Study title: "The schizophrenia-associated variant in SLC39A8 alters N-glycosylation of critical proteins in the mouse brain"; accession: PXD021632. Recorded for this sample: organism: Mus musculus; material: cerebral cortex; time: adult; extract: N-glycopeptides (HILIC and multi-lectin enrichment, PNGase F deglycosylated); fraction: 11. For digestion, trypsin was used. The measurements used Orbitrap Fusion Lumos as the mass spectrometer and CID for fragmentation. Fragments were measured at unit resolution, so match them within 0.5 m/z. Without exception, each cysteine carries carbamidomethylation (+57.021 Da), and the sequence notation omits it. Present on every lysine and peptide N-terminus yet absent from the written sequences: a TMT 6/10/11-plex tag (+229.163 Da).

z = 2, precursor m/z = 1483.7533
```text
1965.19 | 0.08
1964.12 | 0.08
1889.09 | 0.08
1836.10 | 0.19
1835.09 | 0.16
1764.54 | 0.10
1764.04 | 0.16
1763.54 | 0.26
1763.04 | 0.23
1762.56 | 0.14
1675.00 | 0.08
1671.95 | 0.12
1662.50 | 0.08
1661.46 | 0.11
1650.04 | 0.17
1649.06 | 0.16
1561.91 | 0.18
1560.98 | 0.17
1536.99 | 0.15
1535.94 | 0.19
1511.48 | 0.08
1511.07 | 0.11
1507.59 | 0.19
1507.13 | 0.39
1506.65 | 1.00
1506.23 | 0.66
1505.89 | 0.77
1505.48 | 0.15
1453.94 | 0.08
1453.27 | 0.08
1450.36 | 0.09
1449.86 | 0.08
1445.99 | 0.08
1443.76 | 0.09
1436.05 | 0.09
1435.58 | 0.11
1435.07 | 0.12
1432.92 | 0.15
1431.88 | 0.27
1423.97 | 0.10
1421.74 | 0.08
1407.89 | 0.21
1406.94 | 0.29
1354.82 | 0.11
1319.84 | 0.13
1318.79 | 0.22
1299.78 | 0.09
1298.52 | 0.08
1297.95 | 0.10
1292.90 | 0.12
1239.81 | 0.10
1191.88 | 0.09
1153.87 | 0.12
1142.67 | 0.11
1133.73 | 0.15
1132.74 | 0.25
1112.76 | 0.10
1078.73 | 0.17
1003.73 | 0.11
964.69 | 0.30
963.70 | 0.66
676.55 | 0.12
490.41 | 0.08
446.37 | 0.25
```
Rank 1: TDPANQFEWLENTLN[Deamidated]SSLWNK [probable]
Mods: deamidation on N15 | Monoisotopic mass: 2965.4863 Da | Precursor error: +1.9 ppm | Cleavages seen: 12 of 20 | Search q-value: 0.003 | Neutral mass: 2965.492 Da | Order not shown by the fragments: T1-D2, P3-F7, S16-L18, N20-K21
Explained peaks:
m/z 446.37: b2
m/z 490.41: y2
m/z 676.55: y3
m/z 963.70: y6
m/z 964.69: y6 13C
m/z 1003.73: b7
m/z 1078.73: y7
m/z 1132.74: b8
m/z 1133.73: b8 13C
m/z 1191.88: y8
m/z 1292.90: y9
m/z 1318.79: b9
m/z 1319.84: b9 13C
m/z 1406.94: y10
m/z 1407.89: y10 13C
m/z 1431.88: b10
m/z 1432.92: b10 13C
m/z 1535.94: y11
m/z 1536.99: y11 13C
m/z 1560.98: b11
m/z 1561.91: b11 13C
m/z 1649.06: y12
m/z 1650.04: y12 13C
m/z 1675.00: b12
m/z 1835.09: y13
m/z 1836.10: y13 13C
m/z 1889.09: b14
m/z 1964.12: y14
m/z 1965.19: y14 13C